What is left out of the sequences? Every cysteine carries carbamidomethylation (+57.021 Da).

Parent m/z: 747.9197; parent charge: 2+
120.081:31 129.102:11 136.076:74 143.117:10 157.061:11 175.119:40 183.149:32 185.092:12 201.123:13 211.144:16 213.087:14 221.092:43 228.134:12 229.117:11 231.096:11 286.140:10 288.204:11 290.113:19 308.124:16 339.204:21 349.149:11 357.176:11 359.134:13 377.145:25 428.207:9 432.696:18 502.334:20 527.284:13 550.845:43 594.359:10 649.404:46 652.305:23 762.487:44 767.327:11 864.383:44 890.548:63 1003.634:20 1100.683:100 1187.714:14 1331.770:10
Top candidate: YGSSPIQLFTLIR - 99%
Modified residues: none; Monoisotopic mass: 1493.8242 Da; Intensity explained: 73%; Bonds covered: 11 of 12; Observed mass: 1493.825 Da
Annotation: 120.08 imm(F), 136.08 imm(Y), 175.12 y1, 183.15 internal PI-28, 185.09 internal SP, 211.14 internal PI, 221.09 b2, 288.20 y2, 290.11 b3-18, 308.12 b3, 339.20 internal PIQ, 377.15 b4-18, 502.33 y4, 550.85 y9(2+), 594.36 y10(2+), 649.40 y5, 762.49 y6, 890.55 y7, 1003.63 y8, 1100.68 y9, 1187.71 y10, 1331.77 y12

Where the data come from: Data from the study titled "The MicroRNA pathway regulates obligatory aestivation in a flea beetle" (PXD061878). The sample analysed here came from Psylliodes chrysocephalus. Conditions of this sample: material: whole body, adult females (pool of 4). Peptides were produced with trypsin as the protease. MS2 spectra: HCD, acquired on Q Exactive.